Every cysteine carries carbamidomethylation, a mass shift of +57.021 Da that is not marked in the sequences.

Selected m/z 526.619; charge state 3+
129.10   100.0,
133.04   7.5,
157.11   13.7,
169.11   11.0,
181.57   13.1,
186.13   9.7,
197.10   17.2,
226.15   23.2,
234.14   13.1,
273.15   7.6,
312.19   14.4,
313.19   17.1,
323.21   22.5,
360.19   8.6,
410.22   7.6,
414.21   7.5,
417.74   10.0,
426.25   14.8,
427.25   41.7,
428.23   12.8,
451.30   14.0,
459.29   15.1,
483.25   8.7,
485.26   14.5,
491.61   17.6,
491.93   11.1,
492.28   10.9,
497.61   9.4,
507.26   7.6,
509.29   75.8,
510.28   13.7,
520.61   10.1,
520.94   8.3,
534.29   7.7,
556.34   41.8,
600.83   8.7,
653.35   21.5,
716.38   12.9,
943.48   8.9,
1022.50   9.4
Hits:
* SGKSFKAGVCPPKKS, confident
Molecular formula: C69H116N20O20S; Share of listed intensity explained: 33%; Bonds covered: 8 of 14; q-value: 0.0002; Source protein: Antileukoproteinase (SLPI, P03973); Residues: 26-40; Taxon: Homo sapiens; Stretches of unproven order: G2-K3, K6-V9, P12-K13, K14-S15
Assigned peaks: {"133.04": "imm(C(cam))", "234.14": "y2+", "273.15": "b3+", "323.21": "internal PPK", "360.19": "b4+", "428.23": "y8-NH3++", "451.30": "internal PPKK", "459.29": "y4+", "497.61": "y14+++", "507.26": "b5+", "520.61": "p-H2O+++", "520.94": "p-NH3+++", "556.34": "y5+", "600.83": "y11-H2O++", "653.35": "y12++", "716.38": "y6+", "1022.50": "b10+"}

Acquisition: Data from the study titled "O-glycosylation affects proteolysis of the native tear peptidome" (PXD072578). Taxon: Homo sapiens. Sample details: material: tear fluid; extract: endogenous peptides (10 kDa filtrate). Measurement was carried out with no protease digestion. Setup: Orbitrap Eclipse, HCD.